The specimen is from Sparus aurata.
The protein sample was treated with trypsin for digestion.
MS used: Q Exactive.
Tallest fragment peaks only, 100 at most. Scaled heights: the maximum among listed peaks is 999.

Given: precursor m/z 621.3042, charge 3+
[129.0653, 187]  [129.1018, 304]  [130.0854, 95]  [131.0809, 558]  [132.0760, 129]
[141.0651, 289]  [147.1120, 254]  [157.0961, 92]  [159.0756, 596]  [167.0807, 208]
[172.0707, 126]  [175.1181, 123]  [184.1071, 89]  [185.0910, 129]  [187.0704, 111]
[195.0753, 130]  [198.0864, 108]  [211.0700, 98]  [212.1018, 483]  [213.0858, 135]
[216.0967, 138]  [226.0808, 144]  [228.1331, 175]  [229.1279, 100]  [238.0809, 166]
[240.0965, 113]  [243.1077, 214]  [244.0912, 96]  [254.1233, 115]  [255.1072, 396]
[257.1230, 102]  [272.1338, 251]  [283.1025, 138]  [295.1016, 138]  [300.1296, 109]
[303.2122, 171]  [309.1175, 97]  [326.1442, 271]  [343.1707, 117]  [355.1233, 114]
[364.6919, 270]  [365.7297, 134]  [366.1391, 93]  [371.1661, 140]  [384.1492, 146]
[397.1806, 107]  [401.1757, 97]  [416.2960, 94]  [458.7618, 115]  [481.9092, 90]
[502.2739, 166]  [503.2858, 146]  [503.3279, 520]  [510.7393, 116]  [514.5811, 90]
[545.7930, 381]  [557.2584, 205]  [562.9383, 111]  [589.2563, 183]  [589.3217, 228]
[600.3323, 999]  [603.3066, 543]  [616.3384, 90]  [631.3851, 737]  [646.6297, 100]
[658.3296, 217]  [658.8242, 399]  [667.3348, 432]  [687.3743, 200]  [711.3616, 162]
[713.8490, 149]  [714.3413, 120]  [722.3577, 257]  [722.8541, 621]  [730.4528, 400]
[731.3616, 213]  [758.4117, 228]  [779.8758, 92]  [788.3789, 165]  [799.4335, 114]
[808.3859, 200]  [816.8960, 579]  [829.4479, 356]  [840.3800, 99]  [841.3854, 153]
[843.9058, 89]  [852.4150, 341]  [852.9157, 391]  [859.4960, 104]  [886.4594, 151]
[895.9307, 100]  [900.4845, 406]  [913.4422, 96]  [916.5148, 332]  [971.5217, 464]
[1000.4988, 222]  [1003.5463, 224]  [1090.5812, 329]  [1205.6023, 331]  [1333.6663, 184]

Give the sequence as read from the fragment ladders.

At charge 3+, a precursor m/z of 621.3042 gives a neutral mass of 1860.891 Da.

y ladder (C-terminus first), start = water + proton (19.018):
y1 147.1120: +128.0942 = K
y2 303.2122: +156.1002 = R
y3 416.2960: +113.0838 = L/I
y4 503.3279: +87.0319 = S
y5 631.3851: +128.0572 = Q
y6 730.4528: +99.0677 = V
y7 859.4960: +129.0432 = E
y8 916.5148: +57.0188 = G
y9 1003.5463: +87.0315 = S
y10 1090.5812: +87.0349 = S
y11 1205.6023: +115.0211 = D
y12 1333.6663: +128.0640 = Q
Between the last y ion and the whole peptide (MH+): 528.23 = a gap that this step does not resolve

b series, read from the N-terminus, beginning at a proton (1.007):
b2 159.0756: +158.0683 = a gap that could be A + S, or G + T
b 401.1757: +242.1001 = a gap that could be N + Q

The complement of y 1333.6663 lies 128.06 from b 401.1757: Q

Partial sequence: (158.0683 Da)(242.1001 Da)QQDSSGEVQSLRK. I and L are not distinguished.

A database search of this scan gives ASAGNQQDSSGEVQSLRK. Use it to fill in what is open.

158.0683 Da is AS, whose residues add up to 158.069.
242.1001 Da is AGN, whose residues add up to 242.102.
Peptide mass: 1860.893 Da (calculated).

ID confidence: 0.99
Ions assigned:
int AG	129.0653
y1-H2O+	129.1018
y1-NH3+	130.0854
a2+	131.0809
b2-H2O+	141.0651
y1+	147.1120
b2+	159.0756
int GN	172.0707
int GE	187.0704
int QS-H2O	198.0864
b3-H2O+	212.1018
int QS	216.0967
int VQ	228.1331
int QQ-CO	229.1279
int NQ	243.1077
int QD	244.0912
int QQ	257.1230
int GNQ	300.1296
y2+	303.2122
y6++	365.7297
int NQQ	371.1661
b5-NH3+	384.1492
b5+	401.1757
y3+	416.2960
y8++	458.7618
y9++	502.2739
y4+	503.3279
y10++	545.7930
y11++	603.3066
y5+	631.3851
y12-H2O++	658.3296
y12-NH3++	658.8242
y12++	667.3348
y13-H2O++	722.3577
y13-NH3++	722.8541
y6+	730.4528
y13++	731.3616
y14-NH3++	779.8758
y14++	788.3789
y15-NH3++	808.3859
y15++	816.8960
y16-NH3++	843.9058
y16++	852.4150
y16++ isotope	852.9157
y7+	859.4960
y17++	895.9307
y8+	916.5148
y9+	1003.5463
y10+	1090.5812
y11+	1205.6023
y12+	1333.6663